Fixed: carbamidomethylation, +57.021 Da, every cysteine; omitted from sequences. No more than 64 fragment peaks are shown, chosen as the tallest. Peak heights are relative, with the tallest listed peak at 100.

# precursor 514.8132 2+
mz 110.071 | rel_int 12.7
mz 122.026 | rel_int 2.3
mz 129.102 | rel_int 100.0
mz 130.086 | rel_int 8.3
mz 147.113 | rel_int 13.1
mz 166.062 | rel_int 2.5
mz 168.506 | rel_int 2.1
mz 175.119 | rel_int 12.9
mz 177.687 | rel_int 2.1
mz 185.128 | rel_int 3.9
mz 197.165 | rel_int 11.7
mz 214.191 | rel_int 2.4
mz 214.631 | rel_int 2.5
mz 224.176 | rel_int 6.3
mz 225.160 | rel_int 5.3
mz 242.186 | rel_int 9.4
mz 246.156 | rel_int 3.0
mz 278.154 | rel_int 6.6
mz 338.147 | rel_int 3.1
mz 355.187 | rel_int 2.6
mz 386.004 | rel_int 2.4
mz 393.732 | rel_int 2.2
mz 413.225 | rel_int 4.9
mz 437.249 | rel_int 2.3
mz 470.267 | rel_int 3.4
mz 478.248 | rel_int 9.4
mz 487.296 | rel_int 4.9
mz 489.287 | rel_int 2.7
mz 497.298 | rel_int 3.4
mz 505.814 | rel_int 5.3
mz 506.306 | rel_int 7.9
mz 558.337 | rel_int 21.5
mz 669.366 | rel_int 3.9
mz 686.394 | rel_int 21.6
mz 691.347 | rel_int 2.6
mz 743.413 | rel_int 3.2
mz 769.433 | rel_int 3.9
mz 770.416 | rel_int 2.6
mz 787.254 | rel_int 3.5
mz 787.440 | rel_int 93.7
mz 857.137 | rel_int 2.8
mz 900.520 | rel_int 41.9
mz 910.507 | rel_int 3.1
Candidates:
- KLTQAQLAR - 0.99
Modified residues: none
Elemental formula: C44H81N15O13
Mass error: -1.9 ppm
Explained intensity: 52%
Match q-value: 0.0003
Observed mass: 1027.612 Da
Peak identities: 175.119 -> y_1; 185.128 -> internal LA; 214.191 -> a_2; 224.176 -> b_2-H2O; 225.160 -> b_2-NH3; 242.186 -> b_2; 246.156 -> y_2; 470.267 -> y_4-NH3; 487.296 -> y_4; 558.337 -> y_5; 669.366 -> y_6-NH3; 686.394 -> y_6; 769.433 -> y_7-H2O; 770.416 -> y_7-NH3; 787.440 -> y_7; 900.520 -> y_8

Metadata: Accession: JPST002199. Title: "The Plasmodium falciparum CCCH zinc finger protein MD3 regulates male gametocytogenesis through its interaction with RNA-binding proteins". Digest: trypsin. Acquired with HCD fragmentation.